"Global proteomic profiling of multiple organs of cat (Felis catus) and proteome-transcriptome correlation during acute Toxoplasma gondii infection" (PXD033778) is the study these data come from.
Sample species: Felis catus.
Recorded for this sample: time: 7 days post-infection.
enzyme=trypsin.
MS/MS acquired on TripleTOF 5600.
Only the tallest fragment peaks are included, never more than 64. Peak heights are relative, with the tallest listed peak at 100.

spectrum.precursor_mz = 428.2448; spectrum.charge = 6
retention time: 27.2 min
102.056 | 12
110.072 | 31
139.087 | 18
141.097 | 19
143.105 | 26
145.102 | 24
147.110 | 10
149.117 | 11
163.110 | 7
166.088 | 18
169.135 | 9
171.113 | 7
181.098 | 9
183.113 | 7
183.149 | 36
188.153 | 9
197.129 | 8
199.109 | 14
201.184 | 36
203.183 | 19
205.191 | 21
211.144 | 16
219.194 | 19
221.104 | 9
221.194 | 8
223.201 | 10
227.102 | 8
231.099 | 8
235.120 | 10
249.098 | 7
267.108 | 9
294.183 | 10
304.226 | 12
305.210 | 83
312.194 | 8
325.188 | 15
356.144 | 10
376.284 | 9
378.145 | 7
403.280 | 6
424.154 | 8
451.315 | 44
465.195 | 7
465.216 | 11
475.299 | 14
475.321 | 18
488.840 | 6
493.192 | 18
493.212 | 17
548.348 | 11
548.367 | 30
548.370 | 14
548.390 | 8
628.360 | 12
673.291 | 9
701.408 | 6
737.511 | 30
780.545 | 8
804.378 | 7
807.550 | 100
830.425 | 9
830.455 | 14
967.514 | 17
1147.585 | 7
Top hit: [iTRAQ8plex]-VAPEEHPTLLTEAPLNPK[iTRAQ8plex]
ID confidence: fairly high
Mods: an iTRAQ 8-plex tag on the N-terminus and an iTRAQ 8-plex tag on K18 | Molecular formula: C102[13C]14H190N28[15N]2O34 | Mass error: -8.6 ppm | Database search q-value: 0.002 | Neutral mass: 2563.425 Da
Interpreted peaks:
mz,ion
305.210,whole tag
451.315,y1
110.072,imm. H
475.321,b2
967.514,b6
830.455,b5
548.370,y2
102.056,imm. E
376.284,a1
1147.585,b8-H2O
701.408,b4